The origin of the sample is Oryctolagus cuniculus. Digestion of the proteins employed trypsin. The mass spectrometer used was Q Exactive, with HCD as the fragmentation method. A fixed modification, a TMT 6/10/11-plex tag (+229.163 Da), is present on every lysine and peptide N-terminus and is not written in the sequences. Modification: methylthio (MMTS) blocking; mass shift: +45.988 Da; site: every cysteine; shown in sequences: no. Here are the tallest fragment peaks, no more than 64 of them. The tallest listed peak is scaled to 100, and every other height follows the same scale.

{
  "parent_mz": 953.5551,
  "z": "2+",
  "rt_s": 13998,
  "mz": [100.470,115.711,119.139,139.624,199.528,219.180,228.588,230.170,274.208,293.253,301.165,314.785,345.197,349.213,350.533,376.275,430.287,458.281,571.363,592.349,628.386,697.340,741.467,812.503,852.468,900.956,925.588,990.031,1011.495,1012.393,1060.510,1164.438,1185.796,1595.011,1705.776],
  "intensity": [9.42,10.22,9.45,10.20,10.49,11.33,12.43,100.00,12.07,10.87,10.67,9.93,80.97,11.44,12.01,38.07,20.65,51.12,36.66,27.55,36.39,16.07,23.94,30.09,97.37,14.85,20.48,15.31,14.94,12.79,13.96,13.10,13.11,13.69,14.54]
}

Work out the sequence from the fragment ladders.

The precursor m/z of 953.5551 at charge 2+ translates to a neutral mass of 1905.096 Da.

y ladder, read from the C-terminal end, beginning with water plus a proton (19.018):
y1 376.275: +357.257 = K(+229.16)
y3 592.349: +216.074 = a gap, perhaps D + T, or E + S
y5 852.468: +260.119 = a gap, perhaps L/I + M(+15.99), or P + Y
Last y ion to MH+: 1053.63 = a gap of unknown composition

In the b series, reading runs from the N-terminus and begins at a proton (1.007):
b1 345.197: +344.190 = D with the terminal +229.16
b2 458.281: +113.084 = L/I
b3 571.363: +113.082 = L/I
b4 628.386: +57.023 = G
b5 741.467: +113.081 = L/I
b6 812.503: +71.036 = A
b7 925.588: +113.085 = L/I

The complement of y 852.468 lies 129.05 from b 925.588: E

So far the sequence reads DLLGLALE<gap 260.119><gap 216.074>K, with masses in place of the unread parts. Read L as L or I.

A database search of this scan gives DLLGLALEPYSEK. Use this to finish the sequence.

PY accounts for the 260.119 gap (calc. 260.116).
SE accounts for the 216.074 gap (calc. 216.075).
The peptide's calculated mass is 1905.086 Da.

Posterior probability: 99%
Ions assigned: 376.28 [y1]; 592.35 [y3]; 852.47 [y5]; 345.20 [b1]; 458.28 [b2]; 571.36 [b3]; 628.39 [b4]; 741.47 [b5]; 812.50 [b6]; 925.59 [b7]; 430.29 [a2]; 230.17 [whole tag]